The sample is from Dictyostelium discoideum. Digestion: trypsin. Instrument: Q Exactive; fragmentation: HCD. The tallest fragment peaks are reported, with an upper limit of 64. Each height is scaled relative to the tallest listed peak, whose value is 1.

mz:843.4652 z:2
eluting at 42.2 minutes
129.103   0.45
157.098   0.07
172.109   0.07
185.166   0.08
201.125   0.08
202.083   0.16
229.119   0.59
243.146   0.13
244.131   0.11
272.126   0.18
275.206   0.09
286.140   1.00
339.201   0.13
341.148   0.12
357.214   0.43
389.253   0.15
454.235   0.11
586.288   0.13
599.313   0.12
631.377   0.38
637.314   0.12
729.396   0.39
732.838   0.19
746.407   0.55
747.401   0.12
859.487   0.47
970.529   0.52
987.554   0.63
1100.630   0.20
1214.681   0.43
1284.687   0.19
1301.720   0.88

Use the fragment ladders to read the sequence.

Precursor m/z = 843.4652, charge = 2+, neutral mass = 1684.916 Da.

y ions: C-terminus first, starting mass water plus a proton (19.018):
y2 275.206: +256.188 = perhaps K + K
y3 389.253: +114.047 = N
y5 631.377: +242.124 = a gap, perhaps E + L/I, or K + N
y6 746.407: +115.030 = D
y7 859.487: +113.080 = L/I
y8 987.554: +128.067 = Q
y9 1100.630: +113.076 = L/I
y10 1214.681: +114.051 = N
y11 1301.720: +87.039 = S
Remainder from the last y ion to MH+: 384.20 = a gap, left open

Starting from a proton (1.007), the b series reads from the N-terminus:
b2 229.119: +228.112 = a gap, perhaps D + L/I, or E + V, or M + P
b3 286.140: +57.021 = G
b? 586.288: +300.148 = a gap, left open

From b 286.140, y 1301.720 and the neutral mass: 99.07 = V

That gives {228.112}GVSNLQLD{242.124}N{256.188}; these steps do not settle the rest. Any L could be I.

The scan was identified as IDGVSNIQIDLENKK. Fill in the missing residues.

- ID: calculated 228.111, observed 228.112
- LE: calculated 242.127, observed 242.124
- KK: calculated 256.190, observed 256.188
Its calculated mass is 1684.900 Da, and the precursor gives 1684.916.

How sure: 99%
Ion assignments: {"y2 +KK": 275.206, "y3 +N": 389.253, "y5 +LE": 631.377, "y6 +D": 746.407, "y7 +I": 859.487, "y8 +Q": 987.554, "y9 +I": 1100.630, "y10 +N": 1214.681, "y11 +S": 1301.720, "y13²⁺ +GV": 729.396, "b2 +ID": 229.119, "b3 +G": 286.140, "b6 +VSN": 586.288, "y1-H2O": 129.103, "y8-NH3": 970.529, "y11-NH3": 1284.687, "b5-H2O": 454.235, "a2": 201.125, "int GV": 157.098, "int SN": 202.083, "int NK": 243.146, "int GVS": 244.131, "int DGV": 272.126}